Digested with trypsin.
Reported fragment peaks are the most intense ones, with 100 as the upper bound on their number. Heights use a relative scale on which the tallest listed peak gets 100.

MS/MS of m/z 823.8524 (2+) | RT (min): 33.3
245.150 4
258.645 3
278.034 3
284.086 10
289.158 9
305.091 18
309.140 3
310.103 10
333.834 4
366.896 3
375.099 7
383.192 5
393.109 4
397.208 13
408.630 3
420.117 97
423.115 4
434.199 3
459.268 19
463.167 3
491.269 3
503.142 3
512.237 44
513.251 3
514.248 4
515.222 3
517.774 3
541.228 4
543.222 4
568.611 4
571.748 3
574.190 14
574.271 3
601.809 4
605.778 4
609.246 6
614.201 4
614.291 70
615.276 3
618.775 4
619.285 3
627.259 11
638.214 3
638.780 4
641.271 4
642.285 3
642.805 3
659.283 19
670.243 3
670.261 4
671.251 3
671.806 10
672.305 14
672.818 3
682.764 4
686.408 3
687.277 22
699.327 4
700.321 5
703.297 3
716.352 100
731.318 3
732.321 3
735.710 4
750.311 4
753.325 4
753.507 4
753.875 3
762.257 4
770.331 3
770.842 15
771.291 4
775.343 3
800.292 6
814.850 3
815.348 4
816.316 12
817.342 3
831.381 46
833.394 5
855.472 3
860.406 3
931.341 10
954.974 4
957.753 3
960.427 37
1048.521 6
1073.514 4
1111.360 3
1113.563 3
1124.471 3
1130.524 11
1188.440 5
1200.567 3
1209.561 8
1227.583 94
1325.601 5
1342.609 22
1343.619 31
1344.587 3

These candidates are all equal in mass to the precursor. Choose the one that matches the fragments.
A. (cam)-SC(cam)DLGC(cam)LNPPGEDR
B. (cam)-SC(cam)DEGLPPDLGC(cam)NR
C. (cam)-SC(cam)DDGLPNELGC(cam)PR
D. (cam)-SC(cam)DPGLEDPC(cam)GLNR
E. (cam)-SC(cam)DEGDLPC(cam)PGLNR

D, (cam)-SC(cam)DPGLEDPC(cam)GLNR. The counts of b and y ions that match are 6 for A, 9 for B, 6 for C, 18 for D and 11 for E.

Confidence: 0.90
Annotation:
| m/z | ion |
|---|---|
| 289.158 | y2 |
| 305.091 | b2 |
| 383.192 | int DPGL |
| 397.208 | int PGLE |
| 420.117 | b3 |
| 459.268 | y4 |
| 512.237 | int PGLED |
| 574.190 | b5 |
| 605.778 | y11-NH3^2 |
| 614.291 | y11^2 |
| 659.283 | a6 |
| 671.806 | y12^2 |
| 672.305 | y12^2 isotope |
| 687.277 | b6 |
| 699.327 | y6-NH3 |
| 716.352 | y6 |
| 814.850 | p-H2O^2 |
| 815.348 | p-NH3^2 |
| 816.316 | b7 |
| 831.381 | y7 |
| 931.341 | b8 |
| 960.427 | y8 |
| 1073.514 | y9 |
| 1130.524 | y10 |
| 1188.440 | b10 |
| 1209.561 | y11-H2O |
| 1227.583 | y11 |
| 1325.601 | y12-NH3 |
| 1342.609 | y12 |
| 1343.619 | y12 isotope |